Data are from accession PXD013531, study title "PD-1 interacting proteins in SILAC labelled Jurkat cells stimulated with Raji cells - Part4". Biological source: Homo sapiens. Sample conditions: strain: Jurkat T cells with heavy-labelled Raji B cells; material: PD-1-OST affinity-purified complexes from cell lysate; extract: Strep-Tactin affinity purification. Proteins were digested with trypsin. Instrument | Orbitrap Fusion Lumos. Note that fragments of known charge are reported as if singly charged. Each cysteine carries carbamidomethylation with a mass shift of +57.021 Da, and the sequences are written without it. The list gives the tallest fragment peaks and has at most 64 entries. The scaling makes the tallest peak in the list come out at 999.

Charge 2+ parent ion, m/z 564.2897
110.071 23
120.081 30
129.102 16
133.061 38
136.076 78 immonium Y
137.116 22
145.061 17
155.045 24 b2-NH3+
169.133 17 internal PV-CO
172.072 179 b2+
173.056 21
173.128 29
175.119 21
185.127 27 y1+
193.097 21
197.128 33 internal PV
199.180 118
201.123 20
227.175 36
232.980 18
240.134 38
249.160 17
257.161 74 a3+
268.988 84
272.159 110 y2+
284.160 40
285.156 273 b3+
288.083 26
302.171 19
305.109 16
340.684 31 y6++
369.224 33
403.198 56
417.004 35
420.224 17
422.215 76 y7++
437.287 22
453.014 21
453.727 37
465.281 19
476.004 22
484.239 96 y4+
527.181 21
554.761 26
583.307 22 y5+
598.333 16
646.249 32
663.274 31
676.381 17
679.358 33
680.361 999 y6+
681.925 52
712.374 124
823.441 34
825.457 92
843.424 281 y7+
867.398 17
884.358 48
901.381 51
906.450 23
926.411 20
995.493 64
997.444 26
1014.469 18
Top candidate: GNIYPVPDSR[+10.0083] 99%
Molecular formula: C43[13C]6H76N10[15N]4O16
Intensity explained: 58%
Backbone bonds with an ion: 7 of 9
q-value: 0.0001
Protein: L-2-hydroxyglutarate dehydrogenase, mitochondrial (L2HGDH, Q9H9P8)
Location: 298-307
Residues the ladder does not order: G1-N2, P7-D8